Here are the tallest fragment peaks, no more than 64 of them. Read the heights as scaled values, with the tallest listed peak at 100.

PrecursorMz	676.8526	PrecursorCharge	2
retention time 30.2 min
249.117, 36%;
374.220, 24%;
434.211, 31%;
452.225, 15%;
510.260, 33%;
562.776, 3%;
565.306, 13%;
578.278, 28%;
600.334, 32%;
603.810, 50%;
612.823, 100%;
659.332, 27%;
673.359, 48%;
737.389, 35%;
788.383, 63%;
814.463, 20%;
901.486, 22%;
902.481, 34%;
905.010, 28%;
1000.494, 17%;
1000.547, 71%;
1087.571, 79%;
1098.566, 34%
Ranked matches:
1. GAHSVLDEVAQAR | 99%
Mods: none; Formula: C56H93N19O20; Precursor error: +4.6 ppm; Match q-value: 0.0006; Neutral mass: 1351.691 Da; Residues the ladder does not order: G1-A2, E8-A10, Q11-R13
Matched peaks:
- y(11)++, 612.823
- y(10), 1087.571
- y(9), 1000.547
- y(7), 788.383
- y(11)-H2O++, 603.810
- y(6), 673.359
- b(5)-H2O, 434.211
- y(3), 374.220
- y(8), 901.486
- b(5), 452.225
- b(6), 565.306

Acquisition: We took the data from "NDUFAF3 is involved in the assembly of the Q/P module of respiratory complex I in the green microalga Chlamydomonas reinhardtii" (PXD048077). The specimen is from Chlamydomonas reinhardtii. Sample details: material: purified mitochondria; extract: immunoprecipitation eluate. The enzyme used for digestion was trypsin. The experiment used Q Exactive as its mass spectrometer.